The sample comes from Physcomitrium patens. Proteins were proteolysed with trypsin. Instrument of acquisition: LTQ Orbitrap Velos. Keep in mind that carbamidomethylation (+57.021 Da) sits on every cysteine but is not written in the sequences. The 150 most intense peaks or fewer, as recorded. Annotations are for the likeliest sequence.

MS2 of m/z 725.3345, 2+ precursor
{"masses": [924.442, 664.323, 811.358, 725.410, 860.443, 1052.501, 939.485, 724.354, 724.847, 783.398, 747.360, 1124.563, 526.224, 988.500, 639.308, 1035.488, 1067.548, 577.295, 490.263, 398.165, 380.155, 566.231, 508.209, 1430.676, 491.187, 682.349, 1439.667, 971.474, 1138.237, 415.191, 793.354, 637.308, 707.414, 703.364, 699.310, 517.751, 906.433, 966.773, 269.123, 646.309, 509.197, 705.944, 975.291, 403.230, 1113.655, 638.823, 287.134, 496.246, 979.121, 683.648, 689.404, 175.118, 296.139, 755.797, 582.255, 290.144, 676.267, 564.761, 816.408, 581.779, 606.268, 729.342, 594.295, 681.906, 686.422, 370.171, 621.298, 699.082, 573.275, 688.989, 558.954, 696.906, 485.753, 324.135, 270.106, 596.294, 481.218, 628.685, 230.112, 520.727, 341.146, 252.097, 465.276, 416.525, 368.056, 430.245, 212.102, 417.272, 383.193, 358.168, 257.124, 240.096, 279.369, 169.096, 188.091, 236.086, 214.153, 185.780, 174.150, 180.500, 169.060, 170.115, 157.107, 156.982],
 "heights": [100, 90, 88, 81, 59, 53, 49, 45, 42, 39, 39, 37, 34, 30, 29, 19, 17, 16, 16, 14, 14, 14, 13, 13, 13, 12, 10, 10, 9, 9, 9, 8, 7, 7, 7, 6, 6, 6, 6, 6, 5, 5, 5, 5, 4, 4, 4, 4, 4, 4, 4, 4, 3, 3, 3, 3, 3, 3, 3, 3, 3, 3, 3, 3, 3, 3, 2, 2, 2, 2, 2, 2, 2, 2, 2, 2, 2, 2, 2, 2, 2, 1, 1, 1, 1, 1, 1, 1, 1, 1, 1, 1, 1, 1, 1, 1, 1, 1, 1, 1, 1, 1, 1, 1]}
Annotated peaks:
- 157.11: y1-H2O
- 169.06: b2
- 175.12: y1
- 212.10: int. TQ-H2O
- 230.11: int. TQ
- 252.10: b3-H2O
- 257.12: int. QQ
- 269.12: int. GTQ-H2O
- 270.11: b3
- 287.13: int. GTQ
- 290.14: y2
- 370.17: a4
- 380.16: b4-H2O
- 398.17: b4
- 403.23: y3
- 415.19: int. GTQQ
- 490.26: y4
- 508.21: b5-H2O
- 509.20: b5-NH3
- 517.75: y9-H2O++
- 526.22: b5
- 577.30: y5
- 581.78: y10-H2O++
- 621.30: b6-H2O
- 639.31: b6
- 646.31: y6-H2O
- 664.32: y6
- 747.36: y7-CH4SO
- 793.35: y7-H2O
- 811.36: y7
- 860.44: y8-CH4SO
- 906.43: y8-H2O
- 924.44: y8
- 988.50: y9-CH4SO
- 1052.50: y9
Best hit: [-17.0265]-QGTQQLM[+15.9949]SSSLDR
Reliability: confident
PTMs: cyclisation to pyroglutamate on the N-terminus and oxidation on M7 | Theoretical neutral mass: 1448.6566 Da | Mass error: -1.5 ppm | Share of listed intensity explained: 55% | Bonds covered: 11 of 12 | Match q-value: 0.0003 | Precursor neutral mass: 1448.654 Da | Order not fixed by the main ion series: Q1-G2